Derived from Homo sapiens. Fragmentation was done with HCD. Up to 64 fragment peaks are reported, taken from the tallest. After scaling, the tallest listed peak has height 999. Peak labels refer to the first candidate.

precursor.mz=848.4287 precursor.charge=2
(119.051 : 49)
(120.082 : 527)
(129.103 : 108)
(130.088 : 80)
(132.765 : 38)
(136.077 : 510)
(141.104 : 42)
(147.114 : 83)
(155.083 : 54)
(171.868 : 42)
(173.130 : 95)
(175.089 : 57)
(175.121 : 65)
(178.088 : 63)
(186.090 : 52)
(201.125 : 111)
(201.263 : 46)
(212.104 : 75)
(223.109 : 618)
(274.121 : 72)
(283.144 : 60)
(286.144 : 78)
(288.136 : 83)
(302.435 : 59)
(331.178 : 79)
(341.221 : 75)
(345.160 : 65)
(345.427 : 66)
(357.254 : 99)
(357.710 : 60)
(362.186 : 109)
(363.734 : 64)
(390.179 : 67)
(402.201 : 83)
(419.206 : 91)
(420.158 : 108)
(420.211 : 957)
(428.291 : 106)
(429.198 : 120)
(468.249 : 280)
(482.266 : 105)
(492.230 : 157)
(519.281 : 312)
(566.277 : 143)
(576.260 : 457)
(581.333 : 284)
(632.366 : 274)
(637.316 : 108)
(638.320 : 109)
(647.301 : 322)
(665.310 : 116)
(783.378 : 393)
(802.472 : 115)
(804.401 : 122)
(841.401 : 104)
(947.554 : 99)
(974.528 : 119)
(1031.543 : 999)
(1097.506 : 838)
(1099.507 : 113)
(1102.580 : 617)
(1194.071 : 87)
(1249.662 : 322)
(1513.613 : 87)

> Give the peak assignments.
{"147.114": "y1 +K", "420.211": "y4 +GSE", "519.281": "y5 +V", "632.366": "y6 +L", "802.472": "y8 +GL", "974.528": "y10 +GD", "1031.543": "y11 +G", "1102.580": "y12 +A", "390.179": "b5", "665.310": "b8 +GFA", "129.103": "y1-H2O", "130.088": "y1-NH3", "402.201": "y4-H2O", "804.401": "y18-NH3++", "576.260": "b7-H2O", "647.301": "b8-H2O", "362.186": "a5", "637.316": "a8", "186.090": "internal AGG", "286.144": "internal DGL", "120.082": "imm(F)"}

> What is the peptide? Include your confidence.
AGFGGGFAGGDGLLVGSEK, firm

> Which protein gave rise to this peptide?
Keratin, type I cytoskeletal 16 (KRT16, P08779), residues 100 to 118.